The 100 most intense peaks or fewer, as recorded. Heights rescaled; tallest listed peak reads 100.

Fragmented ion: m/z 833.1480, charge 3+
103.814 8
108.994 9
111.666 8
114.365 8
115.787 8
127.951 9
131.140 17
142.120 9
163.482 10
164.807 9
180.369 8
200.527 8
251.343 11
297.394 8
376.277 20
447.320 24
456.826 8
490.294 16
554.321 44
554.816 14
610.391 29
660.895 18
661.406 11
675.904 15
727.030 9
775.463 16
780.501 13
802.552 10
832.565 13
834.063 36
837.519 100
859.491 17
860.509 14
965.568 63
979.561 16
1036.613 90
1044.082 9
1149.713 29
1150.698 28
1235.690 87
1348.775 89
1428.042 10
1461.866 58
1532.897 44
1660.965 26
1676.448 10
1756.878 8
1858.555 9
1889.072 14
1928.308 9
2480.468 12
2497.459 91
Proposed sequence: [TMT6plex]-VVQQGTHQQLLAQGGLYAK[TMT6plex]
Estimated probability: 99%
Modifications: a TMT 6/10/11-plex tag on the N-terminus and a TMT 6/10/11-plex tag on K19; Precursor mass error: +0.1 ppm; Bonds covered: 11 of 18; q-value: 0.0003; Protein match: ABC-type oligopeptide transporter ABCB9 (Abcb9, Q9JJ59); Protein's organism: Mus musculus; Measured neutral mass: 2496.422 Da; Stretches of unproven order: V1-H7, G15-L16
Identified fragments:
ion	m/z
y1	376.277
y2	447.320
y3	610.391
y5	780.501
y6	837.519
y7	965.568
y8	1036.613
y9	1149.713
b7	979.561
b7²⁺	490.294
b8²⁺	554.321
b9	1235.690
b10	1348.775
b11	1461.866
b12	1532.897
b13	1660.965
b14²⁺	859.491
parent	2497.459
reporter	131.140

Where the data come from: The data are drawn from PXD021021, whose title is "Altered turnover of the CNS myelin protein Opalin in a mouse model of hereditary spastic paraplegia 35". Source species: Mus musculus. The sample: material: brain myelin; mixed conditions: wild type and FA2H knockout at 6, 13 and 17 months. Proteolysis was carried out with trypsin. The measurements were made on LTQ Orbitrap Velos. The software merged each recognised isotope cluster into one peak at charge 1.